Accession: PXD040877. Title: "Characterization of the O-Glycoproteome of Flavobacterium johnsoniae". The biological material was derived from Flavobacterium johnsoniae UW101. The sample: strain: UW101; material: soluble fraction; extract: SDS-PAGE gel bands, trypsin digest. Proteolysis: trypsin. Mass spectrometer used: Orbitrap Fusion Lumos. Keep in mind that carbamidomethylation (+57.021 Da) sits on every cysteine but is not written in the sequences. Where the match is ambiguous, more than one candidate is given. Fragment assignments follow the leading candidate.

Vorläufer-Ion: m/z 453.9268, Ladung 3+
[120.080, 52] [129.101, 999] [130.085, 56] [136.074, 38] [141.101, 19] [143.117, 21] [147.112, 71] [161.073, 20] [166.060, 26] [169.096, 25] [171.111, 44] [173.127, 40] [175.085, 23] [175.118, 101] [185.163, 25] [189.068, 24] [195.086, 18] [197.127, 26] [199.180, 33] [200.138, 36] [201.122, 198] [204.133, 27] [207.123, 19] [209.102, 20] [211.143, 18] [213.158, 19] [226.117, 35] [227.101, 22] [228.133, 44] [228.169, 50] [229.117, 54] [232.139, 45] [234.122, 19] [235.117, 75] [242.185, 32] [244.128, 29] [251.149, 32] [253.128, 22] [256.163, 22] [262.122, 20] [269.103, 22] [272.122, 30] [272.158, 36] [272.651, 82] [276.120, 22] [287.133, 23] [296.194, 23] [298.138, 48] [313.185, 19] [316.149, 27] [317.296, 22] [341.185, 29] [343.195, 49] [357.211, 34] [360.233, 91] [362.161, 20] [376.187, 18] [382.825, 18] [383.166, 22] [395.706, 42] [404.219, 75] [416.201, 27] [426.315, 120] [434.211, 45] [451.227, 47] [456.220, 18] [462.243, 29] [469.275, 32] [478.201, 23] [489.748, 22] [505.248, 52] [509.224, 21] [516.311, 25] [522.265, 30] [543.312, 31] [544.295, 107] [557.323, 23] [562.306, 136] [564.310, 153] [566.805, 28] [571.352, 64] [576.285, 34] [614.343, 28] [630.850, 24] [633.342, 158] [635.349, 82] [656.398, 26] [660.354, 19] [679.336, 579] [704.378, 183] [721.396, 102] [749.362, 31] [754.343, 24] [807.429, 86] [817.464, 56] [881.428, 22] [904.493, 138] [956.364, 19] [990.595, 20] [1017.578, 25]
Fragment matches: 147.112 [y1], 360.233 [y3], 562.306 [y4], 633.342 [y5], 704.378 [y6], 817.464 [y7], 904.493 [y8], 1017.578 [y9], 566.805 [y10^2], 630.850 [y11^2], 228.169 [b2], 343.195 [b3], 543.312 [b5], 272.158 [b5^2], 656.398 [b6], 129.101 [y1-H2O], 130.085 [y1-NH3], 544.295 [y4-H2O], 211.143 [b2-NH3]
Best match: VKDISLAAW(ox)GRK (0.90)
Theoretical neutral mass: 1358.7670 Da
Matched intensity: 38%
Backbone bonds with an ion: 10 of 11
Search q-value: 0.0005
Taxon: Flavobacterium johnsoniae
Observed mass: 1358.759 Da